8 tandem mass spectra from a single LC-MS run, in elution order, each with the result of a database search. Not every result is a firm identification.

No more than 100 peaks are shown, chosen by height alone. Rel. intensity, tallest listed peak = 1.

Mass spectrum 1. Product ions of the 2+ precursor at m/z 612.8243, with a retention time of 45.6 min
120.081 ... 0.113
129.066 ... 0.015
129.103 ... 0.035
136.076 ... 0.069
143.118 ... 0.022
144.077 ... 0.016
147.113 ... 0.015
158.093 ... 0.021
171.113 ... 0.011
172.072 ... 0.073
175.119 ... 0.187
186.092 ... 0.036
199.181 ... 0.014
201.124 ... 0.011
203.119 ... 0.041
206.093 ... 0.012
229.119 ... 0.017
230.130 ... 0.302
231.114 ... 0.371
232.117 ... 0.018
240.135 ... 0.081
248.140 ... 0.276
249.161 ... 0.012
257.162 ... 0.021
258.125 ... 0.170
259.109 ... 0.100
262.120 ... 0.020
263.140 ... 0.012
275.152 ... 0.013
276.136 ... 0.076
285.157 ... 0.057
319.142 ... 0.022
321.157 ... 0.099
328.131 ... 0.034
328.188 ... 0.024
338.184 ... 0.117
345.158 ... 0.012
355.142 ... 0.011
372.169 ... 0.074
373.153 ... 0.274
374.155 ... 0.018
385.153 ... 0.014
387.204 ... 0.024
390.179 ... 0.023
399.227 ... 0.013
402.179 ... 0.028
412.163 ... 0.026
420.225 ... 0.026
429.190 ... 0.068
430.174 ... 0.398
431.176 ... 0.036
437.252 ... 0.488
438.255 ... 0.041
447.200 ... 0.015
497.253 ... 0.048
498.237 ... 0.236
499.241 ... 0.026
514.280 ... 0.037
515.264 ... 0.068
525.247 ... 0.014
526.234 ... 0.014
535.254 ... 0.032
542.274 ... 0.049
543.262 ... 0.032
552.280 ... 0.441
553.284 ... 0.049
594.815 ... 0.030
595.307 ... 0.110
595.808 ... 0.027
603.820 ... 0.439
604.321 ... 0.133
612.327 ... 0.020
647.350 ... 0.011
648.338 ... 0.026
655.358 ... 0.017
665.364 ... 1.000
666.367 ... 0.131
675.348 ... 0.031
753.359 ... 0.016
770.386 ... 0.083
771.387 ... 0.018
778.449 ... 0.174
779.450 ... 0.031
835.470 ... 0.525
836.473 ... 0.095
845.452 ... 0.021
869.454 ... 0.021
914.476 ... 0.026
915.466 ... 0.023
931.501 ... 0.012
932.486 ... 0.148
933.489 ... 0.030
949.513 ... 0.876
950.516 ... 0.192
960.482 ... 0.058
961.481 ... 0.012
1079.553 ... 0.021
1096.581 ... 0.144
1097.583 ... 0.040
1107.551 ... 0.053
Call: unknown
Neutral mass: 1223.634 Da

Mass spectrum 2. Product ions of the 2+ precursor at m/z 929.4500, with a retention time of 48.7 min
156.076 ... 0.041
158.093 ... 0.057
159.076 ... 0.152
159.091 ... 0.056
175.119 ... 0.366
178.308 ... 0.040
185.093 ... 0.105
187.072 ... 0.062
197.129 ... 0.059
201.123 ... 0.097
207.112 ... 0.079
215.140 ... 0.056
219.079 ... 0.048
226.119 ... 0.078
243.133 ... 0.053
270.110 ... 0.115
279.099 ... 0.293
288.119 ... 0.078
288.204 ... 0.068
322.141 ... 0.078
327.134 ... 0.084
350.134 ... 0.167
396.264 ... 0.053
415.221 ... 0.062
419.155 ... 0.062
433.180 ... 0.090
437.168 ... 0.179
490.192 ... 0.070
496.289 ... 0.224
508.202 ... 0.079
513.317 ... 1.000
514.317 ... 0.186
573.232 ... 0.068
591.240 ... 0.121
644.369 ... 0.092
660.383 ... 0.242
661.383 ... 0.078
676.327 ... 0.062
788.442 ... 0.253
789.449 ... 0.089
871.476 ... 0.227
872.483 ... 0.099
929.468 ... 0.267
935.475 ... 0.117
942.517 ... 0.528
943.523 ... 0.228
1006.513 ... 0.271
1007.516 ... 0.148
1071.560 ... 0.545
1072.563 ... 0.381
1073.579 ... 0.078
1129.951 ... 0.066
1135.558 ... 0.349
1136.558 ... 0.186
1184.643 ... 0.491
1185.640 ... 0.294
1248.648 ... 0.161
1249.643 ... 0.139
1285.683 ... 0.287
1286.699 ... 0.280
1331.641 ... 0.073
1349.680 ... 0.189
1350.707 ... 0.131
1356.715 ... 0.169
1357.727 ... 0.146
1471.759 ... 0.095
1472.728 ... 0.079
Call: SAYDATLEAM[Oxidation]QFPQIR picked at isotope +1
Chance of being right: 0.99
Bonds covered: 13 of 15
Neutral mass: 1856.885 Da (M+1 peak)
Order taken from the database: S1-A2, P13-Q14
Assigned peaks:
  158.093 y1-NH3
  159.076 b2
  175.119 y1
  187.072 internal DA
  197.129 internal TL-H2O
  215.140 internal TL
  219.079 internal AM[Oxidation]
  226.119 internal PQ
  243.133 internal LE
  270.110 internal DAT-H2O
  279.099 internal YD
  288.119 internal DAT
  288.204 y2
  322.141 b3
  350.134 internal AYD
  415.221 internal ATLE
  419.155 b4-H2O
  437.168 b4
  490.192 b5-H2O
  496.289 y4-NH3
  508.202 b5
  513.317 y4
  514.317 y4 M+1
  591.240 b6-H2O
  660.383 y5
  661.383 y5 M+1
  788.442 y6
  789.449 y6 M+1
  871.476 y7-CH4SO
  872.483 y7-CH4SO M+1
  935.475 y7
  942.517 y8-CH4SO
  943.523 y8-CH4SO M+1
  1006.513 y8
  1007.516 y8 M+1
  1071.560 y9-CH4SO
  1072.563 y9-CH4SO M+1
  1135.558 y9
  1136.558 y9 M+1
  1184.643 y10-CH4SO
  1185.640 y10-CH4SO M+1
  1248.648 y10
  1249.643 y10 M+1
  1285.683 y11-CH4SO
  1349.680 y11
  1471.759 y13-CH4SO

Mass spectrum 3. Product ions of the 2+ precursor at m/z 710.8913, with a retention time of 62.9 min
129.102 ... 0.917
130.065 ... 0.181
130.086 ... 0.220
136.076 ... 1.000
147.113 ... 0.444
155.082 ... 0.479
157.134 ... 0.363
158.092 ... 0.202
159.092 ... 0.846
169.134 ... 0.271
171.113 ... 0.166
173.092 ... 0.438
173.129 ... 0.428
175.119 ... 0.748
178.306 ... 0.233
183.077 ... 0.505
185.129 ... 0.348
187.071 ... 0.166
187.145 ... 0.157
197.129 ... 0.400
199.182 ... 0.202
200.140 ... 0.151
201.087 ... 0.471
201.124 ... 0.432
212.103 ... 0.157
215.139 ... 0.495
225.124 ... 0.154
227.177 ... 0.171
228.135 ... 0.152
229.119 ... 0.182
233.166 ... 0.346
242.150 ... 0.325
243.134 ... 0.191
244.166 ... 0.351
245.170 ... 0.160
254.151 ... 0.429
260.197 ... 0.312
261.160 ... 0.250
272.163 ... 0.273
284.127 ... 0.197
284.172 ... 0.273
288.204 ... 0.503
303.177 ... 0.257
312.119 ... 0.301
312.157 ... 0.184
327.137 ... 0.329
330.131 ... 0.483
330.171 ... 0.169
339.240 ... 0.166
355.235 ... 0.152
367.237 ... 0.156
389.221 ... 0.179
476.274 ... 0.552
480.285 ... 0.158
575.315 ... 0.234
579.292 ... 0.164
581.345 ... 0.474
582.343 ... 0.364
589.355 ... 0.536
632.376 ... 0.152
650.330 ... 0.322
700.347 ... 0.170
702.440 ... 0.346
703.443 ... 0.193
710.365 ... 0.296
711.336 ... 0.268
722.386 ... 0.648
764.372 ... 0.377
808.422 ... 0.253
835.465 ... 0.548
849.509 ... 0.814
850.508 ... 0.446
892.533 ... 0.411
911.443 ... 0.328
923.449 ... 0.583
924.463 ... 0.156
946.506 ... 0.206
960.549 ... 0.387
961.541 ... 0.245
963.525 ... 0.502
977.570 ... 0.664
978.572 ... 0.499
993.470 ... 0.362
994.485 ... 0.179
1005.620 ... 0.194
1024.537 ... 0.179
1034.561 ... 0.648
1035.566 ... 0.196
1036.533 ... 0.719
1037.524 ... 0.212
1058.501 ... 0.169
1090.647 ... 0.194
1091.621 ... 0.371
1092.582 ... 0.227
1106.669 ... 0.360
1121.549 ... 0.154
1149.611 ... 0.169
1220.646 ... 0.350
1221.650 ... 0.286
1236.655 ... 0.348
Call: EAEIQFILSEIK picked at isotope +1
Chance of being right: 0.99
Bonds covered: 9 of 11
Neutral mass: 1419.768 Da (M+1 peak)
Order taken from the database: E1-A2, S9-E10
Assigned peaks:
  129.102 y1-H2O
  130.086 y1-NH3
  147.113 y1
  173.092 a2
  183.077 b2-H2O
  201.087 b2
  260.197 y2
  312.119 b3-H2O
  330.131 b3
  389.221 internal IQF
  476.274 y4
  480.285 y8-H2O 2+
  589.355 y5
  702.440 y6
  703.443 y6 M+1
  849.509 y7
  850.508 y7 M+1
  960.549 y8-NH3
  977.570 y8
  978.572 y8 M+1
  1090.647 y9

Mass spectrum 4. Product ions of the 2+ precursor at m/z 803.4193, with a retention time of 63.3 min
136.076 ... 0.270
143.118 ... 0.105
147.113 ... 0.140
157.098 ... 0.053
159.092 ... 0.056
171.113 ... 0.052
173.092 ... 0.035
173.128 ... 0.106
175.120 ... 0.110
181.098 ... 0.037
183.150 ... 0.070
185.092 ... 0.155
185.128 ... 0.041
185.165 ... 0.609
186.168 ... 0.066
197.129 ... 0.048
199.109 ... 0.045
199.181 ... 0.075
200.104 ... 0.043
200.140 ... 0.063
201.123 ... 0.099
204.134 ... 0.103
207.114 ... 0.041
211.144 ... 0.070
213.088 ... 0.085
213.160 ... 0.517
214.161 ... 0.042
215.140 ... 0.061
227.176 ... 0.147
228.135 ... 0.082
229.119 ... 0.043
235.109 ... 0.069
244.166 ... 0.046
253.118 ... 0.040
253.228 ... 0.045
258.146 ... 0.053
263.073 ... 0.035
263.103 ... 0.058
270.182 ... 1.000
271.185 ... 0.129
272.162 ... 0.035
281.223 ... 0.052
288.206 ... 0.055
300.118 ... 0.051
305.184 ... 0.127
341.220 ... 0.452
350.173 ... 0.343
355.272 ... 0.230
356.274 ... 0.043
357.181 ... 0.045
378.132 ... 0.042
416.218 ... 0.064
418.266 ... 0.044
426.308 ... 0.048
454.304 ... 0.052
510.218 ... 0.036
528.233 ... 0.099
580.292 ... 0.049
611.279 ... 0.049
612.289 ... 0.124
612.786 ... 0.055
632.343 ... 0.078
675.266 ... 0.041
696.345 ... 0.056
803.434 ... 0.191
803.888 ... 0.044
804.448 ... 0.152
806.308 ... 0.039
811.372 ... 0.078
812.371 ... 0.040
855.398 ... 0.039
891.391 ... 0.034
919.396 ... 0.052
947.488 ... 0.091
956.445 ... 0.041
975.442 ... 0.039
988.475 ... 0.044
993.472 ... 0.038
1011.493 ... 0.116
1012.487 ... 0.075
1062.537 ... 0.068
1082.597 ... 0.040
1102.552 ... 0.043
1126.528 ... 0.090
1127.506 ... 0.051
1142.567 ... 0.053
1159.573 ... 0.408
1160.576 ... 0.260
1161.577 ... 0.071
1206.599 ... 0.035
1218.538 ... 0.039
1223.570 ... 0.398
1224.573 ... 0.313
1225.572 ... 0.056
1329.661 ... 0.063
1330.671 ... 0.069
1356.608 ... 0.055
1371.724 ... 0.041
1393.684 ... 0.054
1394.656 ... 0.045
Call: LVGLPDSLDM[Oxidation]MLTGK
Chance of being right: 0.85
Competing matches: LVGLPDSLDMM[Oxidation]LTGK 0.10
These differ only in where the modification sits.
Bonds covered: 11 of 14
Neutral mass: 1604.824 Da
Order taken from the database: L1-V2, S7-L8, M10-M11
Assigned peaks for the leading candidate:
  147.113 y1
  185.165 a2
  186.168 a2 M+1
  204.134 y2
  213.160 b2
  270.182 b3
  271.185 b3 M+1
  272.162 internal LTG
  300.118 internal PDS
  305.184 y3
  418.266 y4
  528.233 internal PDSLD
  580.292 y11-CH4SO 2+
  612.289 y11 2+
  612.786 y11 2+ M+1
  632.343 y6-CH4SO
  675.266 internal PDSLDM[Oxidation]
  696.345 y6
  811.372 y7
  812.371 y7 M+1
  947.488 y9-CH4SO
  993.472 y9-H2O
  1011.493 y9
  1126.528 y10
  1159.573 y11-CH4SO
  1160.576 y11-CH4SO M+1
  1161.577 y11-CH4SO M+2
  1223.570 y11
  1224.573 y11 M+1
  1225.572 y11 M+2
  1393.684 y13

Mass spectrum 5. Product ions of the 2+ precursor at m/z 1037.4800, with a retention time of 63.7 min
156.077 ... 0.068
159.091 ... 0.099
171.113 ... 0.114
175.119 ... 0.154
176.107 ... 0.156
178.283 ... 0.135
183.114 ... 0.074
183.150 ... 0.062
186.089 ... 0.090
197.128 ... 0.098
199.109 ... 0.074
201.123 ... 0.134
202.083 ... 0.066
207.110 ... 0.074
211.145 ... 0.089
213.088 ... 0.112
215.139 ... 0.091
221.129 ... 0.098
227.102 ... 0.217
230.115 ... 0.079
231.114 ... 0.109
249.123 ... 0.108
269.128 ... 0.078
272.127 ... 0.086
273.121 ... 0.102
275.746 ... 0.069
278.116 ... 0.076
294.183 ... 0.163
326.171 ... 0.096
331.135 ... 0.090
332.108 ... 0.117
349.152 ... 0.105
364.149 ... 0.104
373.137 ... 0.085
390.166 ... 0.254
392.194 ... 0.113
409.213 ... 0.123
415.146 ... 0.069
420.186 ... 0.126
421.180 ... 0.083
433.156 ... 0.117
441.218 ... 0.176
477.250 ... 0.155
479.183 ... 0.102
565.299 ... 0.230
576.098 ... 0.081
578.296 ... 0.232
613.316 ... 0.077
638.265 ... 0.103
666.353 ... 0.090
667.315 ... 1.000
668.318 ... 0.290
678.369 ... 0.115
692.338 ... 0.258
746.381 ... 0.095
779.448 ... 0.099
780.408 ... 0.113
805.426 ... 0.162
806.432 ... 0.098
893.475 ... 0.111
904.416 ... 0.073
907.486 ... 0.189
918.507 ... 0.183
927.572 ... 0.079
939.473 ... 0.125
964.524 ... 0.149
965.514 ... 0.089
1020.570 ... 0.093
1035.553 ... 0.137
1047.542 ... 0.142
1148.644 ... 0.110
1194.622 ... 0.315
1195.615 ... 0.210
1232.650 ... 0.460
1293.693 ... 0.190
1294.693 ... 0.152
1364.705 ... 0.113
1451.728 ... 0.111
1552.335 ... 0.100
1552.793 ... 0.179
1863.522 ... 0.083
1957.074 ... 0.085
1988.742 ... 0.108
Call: FTDDTFDPDIGATIGVDFK
Chance of being right: 0.90
Bonds covered: 9 of 18
Neutral mass: 2072.945 Da
Order taken from the database: F1-T2, T5-D7, P8-D9, G11-I14, G15-V16, F18-K19
Assigned peaks:
  221.129 a2
  231.114 b2-H2O
  249.123 b2
  294.183 y2
  364.149 b3
  409.213 y3
  479.183 b4
  565.299 y5
  904.416 y17-H2O 2+
  907.486 y9
  1020.570 y10
  1232.650 y12

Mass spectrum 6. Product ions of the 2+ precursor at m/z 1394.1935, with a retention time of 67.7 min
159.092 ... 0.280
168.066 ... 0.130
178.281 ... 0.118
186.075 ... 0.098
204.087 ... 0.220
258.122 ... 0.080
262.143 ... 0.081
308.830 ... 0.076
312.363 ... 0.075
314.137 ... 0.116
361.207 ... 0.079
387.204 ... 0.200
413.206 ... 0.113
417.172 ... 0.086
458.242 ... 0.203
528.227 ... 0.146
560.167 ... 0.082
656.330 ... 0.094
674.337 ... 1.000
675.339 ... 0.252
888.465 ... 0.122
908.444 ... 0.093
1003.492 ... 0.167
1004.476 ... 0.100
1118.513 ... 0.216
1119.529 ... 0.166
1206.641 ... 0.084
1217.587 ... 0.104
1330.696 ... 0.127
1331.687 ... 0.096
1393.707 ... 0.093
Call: SIWAFGPDNSGPNILVDDTLPSEVDK picked at isotope +1
Chance of being right: 0.85
Bonds covered: 10 of 25
Neutral mass: 2786.372 Da (M+1 peak)
Order taken from the database: S1-W3, F5-I14, T19-L20, P21-E23, D25-K26
Assigned peaks:
  159.092 W immonium
  258.122 internal WA
  262.143 y2
  314.137 internal PSE
  361.207 y3
  387.204 b3
  413.206 internal PSEV
  458.242 b4
  528.227 internal PSEVD
  656.330 y6-H2O
  674.337 y6
  675.339 y6 M+1
  888.465 y8
  1003.492 y9
  1118.513 y10
  1217.587 y11
  1330.696 y12

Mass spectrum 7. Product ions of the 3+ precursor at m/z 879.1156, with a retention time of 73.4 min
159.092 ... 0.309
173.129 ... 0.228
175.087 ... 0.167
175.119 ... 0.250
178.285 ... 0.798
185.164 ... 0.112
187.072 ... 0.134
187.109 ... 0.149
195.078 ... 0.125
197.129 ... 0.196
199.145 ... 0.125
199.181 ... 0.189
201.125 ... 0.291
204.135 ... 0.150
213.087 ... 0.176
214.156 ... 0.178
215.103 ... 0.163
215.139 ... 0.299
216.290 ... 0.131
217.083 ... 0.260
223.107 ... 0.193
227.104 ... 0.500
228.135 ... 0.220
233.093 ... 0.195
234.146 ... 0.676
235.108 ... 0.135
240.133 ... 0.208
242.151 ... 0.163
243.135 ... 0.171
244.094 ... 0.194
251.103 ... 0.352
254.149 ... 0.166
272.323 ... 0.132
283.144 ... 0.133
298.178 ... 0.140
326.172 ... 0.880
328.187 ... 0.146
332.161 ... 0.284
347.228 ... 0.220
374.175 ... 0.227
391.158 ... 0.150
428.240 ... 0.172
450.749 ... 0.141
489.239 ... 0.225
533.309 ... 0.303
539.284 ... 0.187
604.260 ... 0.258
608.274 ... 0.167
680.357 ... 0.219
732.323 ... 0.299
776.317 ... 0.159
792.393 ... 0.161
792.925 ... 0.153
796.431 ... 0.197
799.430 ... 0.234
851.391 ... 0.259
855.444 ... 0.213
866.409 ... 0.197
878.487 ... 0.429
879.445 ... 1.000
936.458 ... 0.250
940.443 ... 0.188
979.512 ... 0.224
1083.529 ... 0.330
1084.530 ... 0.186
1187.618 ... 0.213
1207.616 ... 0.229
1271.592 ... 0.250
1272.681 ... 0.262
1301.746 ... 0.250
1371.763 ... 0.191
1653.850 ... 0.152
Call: YSVWIGGSILSSLSTFQQM[Oxidation]WISK picked at isotope +1
Chance of being right: 0.90
Bonds covered: 7 of 22
Neutral mass: 2634.325 Da (M+1 peak)
Order taken from the database: Y1-S2, V3-L13, S14-T15, Q17-M19, S22-K23
Assigned peaks:
  159.092 W immonium
  223.107 a2
  228.135 internal IGG
  233.093 b2-H2O
  234.146 y2
  251.103 b2
  332.161 b3-H2O
  347.228 y3
  533.309 y4
  936.458 y7
  1083.529 y8
  1084.530 y8 M+1
  1207.616 y10-CH4SO
  1271.592 y10
  1653.850 y14-H2O

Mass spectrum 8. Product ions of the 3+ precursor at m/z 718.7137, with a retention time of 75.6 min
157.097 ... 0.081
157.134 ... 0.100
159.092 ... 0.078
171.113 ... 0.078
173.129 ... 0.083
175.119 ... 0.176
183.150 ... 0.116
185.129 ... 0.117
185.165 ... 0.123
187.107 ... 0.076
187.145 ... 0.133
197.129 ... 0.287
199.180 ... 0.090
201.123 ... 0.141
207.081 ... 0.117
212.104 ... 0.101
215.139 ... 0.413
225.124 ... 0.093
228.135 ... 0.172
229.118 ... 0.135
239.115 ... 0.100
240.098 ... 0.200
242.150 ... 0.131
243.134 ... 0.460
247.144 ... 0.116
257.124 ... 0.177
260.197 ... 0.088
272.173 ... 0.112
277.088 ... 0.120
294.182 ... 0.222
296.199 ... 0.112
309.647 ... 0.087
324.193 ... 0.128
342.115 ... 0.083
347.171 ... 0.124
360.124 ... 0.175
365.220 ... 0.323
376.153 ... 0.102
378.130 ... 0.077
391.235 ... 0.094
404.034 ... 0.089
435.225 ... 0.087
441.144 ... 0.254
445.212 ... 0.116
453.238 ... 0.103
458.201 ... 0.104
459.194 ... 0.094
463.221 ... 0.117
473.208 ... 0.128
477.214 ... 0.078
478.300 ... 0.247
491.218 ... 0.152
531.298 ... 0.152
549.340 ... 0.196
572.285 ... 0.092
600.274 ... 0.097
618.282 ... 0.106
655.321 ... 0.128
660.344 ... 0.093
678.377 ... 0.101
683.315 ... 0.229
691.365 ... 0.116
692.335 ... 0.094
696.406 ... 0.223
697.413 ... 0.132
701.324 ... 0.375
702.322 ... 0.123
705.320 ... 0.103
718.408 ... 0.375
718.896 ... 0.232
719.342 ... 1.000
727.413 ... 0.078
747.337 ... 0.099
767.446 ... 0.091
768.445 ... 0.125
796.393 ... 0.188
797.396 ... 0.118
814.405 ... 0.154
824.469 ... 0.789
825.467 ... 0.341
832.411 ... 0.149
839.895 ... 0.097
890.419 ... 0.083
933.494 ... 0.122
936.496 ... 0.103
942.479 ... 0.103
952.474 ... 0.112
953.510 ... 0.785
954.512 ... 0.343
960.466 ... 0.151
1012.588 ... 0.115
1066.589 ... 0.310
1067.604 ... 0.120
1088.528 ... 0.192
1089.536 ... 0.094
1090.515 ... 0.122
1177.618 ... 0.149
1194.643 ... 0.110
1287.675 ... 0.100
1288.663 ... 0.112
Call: not identified
Neutral mass: 2153.119 Da

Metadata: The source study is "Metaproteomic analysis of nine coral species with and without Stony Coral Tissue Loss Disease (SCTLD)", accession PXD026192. Sample conditions: organism: Pseudodiploria strigosa; material: coral nubbin (tissue with skeleton). Proteins were digested with trypsin. The spectra were recorded on Orbitrap Fusion Lumos.